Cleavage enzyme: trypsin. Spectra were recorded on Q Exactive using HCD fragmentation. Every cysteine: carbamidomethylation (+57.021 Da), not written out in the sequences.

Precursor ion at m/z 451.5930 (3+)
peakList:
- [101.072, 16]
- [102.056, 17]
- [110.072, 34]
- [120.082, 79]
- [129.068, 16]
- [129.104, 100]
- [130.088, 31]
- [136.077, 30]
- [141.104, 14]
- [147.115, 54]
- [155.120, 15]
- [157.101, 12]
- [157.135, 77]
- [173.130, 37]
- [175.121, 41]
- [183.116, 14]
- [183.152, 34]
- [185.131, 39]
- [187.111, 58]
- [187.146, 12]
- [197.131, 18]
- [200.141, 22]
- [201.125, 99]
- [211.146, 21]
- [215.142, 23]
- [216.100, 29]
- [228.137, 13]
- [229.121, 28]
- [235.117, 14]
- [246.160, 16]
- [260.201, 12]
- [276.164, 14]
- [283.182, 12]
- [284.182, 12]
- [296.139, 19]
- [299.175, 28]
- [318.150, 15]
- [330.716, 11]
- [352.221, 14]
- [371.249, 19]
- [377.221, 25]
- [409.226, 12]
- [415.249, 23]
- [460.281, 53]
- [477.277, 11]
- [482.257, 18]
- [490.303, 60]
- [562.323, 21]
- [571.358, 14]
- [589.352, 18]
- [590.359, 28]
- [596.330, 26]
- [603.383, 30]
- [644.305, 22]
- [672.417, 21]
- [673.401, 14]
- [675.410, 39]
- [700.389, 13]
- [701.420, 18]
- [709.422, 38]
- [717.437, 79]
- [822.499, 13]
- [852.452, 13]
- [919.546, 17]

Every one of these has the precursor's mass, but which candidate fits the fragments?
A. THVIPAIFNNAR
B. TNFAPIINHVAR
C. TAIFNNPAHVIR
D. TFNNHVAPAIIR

Answer B: TNFAPIINHVAR. Matching the b and y ions to the spectrum gives 2 for A, 8 for B, 1 for C and 1 for D.

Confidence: 99%
Peak annotations: 120.08 = Imm-F; 460.28 = y8^2; 175.12 = y1; 709.42 = y6; 110.07 = Imm-H; 216.10 = b2; 596.33 = y5; 919.55 = y8; 246.16 = y2; 822.50 = y7